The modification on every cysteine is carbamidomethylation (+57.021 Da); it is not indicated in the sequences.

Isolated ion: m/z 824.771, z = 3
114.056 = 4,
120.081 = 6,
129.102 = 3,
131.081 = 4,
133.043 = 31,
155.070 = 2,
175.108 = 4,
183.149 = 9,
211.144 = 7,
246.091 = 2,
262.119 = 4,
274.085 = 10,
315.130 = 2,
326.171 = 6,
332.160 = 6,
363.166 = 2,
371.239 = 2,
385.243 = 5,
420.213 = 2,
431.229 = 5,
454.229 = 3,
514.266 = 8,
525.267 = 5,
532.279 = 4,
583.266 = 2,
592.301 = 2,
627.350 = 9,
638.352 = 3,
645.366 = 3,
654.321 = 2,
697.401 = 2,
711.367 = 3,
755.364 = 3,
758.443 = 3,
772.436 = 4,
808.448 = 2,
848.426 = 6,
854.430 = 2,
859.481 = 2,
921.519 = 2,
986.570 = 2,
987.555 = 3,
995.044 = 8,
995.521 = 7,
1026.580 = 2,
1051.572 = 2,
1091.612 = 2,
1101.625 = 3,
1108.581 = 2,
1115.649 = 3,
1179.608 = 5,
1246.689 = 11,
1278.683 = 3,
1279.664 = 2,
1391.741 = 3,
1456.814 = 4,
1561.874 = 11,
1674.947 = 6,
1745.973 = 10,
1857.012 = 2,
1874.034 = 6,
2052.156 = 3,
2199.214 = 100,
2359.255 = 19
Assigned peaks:
2199.214 → y_20+
133.043 → immonium C(cam)
2359.255 → y_21+
1561.874 → y_14+
1745.973 → y_16+
274.085 → b_2+
183.149 → internal-PL-CO
995.044 → y_18++
211.144 → internal-PL
120.081 → immonium F
1674.947 → y_15+
326.171 → internal-PLD
848.426 → y_7+
1874.034 → y_17+
1179.608 → y_10+
525.267 → internal-PLDQA
772.436 → y_14-H2O++
114.056 → b_1+
1278.683 → y_11+
638.352 → internal-PLDQAI
1391.741 → y_12+
454.229 → internal-PLDQ
711.367 → y_6+
1857.012 → y_17-NH3+
1108.581 → y_9+
1051.572 → y_19++
246.091 → a_2+
420.213 → y_4+
315.130 → internal-DQA
583.266 → y_5+
1091.612 → y_20-NH3++
Proposed peptides:
  (+42.01)-ACPLDQAIGLLVAIFHKYSGKE [99%]
Intensity explained: 70%; Bonds covered: 16 of 21; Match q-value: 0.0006; Protein's organism: Mus musculus; Observed mass: 2471.291 Da; Order not shown by the fragments: G9-L10, I14-F15, S19-E22

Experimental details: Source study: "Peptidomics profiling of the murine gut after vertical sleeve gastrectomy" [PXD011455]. Sample species: Mus musculus. Sample conditions: extract: 80% acetonitrile supernatant, HLB solid phase extraction, reduced and alkylated peptides. These peptides were analyzed without prior protease digestion. Measured on Q Exactive.